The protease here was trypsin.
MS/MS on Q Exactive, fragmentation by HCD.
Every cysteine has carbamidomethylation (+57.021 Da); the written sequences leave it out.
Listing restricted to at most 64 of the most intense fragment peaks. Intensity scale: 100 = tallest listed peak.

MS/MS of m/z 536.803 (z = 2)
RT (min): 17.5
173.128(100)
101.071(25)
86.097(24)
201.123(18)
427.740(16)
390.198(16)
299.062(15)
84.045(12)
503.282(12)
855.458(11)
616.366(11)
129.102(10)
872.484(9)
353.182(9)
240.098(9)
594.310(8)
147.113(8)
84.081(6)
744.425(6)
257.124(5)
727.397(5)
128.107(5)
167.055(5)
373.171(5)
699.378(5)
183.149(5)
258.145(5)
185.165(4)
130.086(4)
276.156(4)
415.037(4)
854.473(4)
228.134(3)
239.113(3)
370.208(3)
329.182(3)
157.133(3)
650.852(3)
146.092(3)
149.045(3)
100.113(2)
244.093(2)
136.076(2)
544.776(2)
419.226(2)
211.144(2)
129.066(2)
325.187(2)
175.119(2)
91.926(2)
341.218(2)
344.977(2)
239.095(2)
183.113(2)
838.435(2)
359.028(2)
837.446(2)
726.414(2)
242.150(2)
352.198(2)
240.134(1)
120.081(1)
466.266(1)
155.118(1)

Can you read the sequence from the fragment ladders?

The precursor ion at m/z 536.803 carries charge 2+, so its neutral mass is 1071.591 Da.

Take water plus a proton (19.018) as the start and read the y series from the C-terminus:
y1 147.113: +128.095 = K
y2 276.156: +129.043 = E
y3 390.198: +114.042 = N
y4 503.282: +113.084 = L/I
y5 616.366: +113.084 = L/I
y6 744.425: +128.059 = Q
y7 872.484: +128.059 = Q
What is left from the last y ion to MH+: 200.11 = a gap that could be L/I + S, or T + V

b series | from N-terminus | start H+ (1.007):
b2 201.123: +200.116 = a gap that could be L/I + S, or T + V
b3 329.182: +128.059 = Q

Result: [200.116]QQLLNEK, incomplete where a mass is shown. Mass does not tell L from I, so L stands for either.

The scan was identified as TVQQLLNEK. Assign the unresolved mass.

TV weighs 200.116, for the gap of 200.116.
The whole peptide comes to 1071.592 Da, against 1071.591 measured.

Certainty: secure, 99%
What each peak is: 84.045 -> imm. E-18; 84.081 -> imm. K-17; 86.097 -> imm. L/I; 101.071 -> imm. Q; 129.102 -> y(1)-18; 130.086 -> y(1)-17; 147.113 -> y(1); 173.128 -> a(2); 183.113 -> b(2)-18; 201.123 -> b(2); 228.134 -> int(VQ); 242.150 -> int(QL); 244.093 -> int(NE); 257.124 -> int(QQ); 258.145 -> y(2)-18; 276.156 -> y(2); 329.182 -> b(3); 341.218 -> int(LLN); 370.208 -> int(QQL); 373.171 -> y(3)-17; 390.198 -> y(3); 427.740 -> y(7)-18^2; 503.282 -> y(4); 616.366 -> y(5); 726.414 -> y(6)-18; 727.397 -> y(6)-17; 744.425 -> y(6); 854.473 -> y(7)-18; 855.458 -> y(7)-17; 872.484 -> y(7)